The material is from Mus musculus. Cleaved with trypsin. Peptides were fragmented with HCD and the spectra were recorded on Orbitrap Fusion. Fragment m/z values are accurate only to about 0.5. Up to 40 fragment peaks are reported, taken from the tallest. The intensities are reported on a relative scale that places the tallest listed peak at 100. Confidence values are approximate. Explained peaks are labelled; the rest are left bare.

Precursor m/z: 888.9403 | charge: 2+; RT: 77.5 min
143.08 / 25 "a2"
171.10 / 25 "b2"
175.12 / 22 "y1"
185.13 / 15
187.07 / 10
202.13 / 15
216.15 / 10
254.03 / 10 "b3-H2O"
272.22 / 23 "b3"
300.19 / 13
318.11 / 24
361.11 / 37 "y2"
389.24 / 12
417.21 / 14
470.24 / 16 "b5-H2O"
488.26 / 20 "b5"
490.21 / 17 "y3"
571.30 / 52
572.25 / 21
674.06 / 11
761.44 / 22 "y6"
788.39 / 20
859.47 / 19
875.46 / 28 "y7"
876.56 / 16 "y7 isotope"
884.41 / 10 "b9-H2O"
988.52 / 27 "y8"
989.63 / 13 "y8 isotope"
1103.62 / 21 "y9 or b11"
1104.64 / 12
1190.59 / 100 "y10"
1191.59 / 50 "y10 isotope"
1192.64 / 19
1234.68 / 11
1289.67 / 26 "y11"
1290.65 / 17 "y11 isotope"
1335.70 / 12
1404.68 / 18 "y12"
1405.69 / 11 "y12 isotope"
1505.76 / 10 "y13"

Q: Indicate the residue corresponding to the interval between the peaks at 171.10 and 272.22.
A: They sit 101.12 apart, and that matches threonine (T) (residue mass 101.05).

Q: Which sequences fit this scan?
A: AVTTDVSDLNSALEWR (very strong)

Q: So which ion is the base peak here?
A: m/z: 1190.59 | Ion: y10 | Description: the last 10 residues (SDLNSALEWR), charge 1+

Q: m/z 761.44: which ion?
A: The ion observed at m/z 761.44 is y6. It represents the last 6 residues (SALEWR), charge 1+.

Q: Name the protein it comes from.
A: Centriolar coiled-coil protein of 110 kDa (Ccp110, Q7TSH4), residues 695 to 710.

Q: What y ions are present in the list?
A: y1, y2, y3, y6, y7, y8, y10, y11, y12 and y13.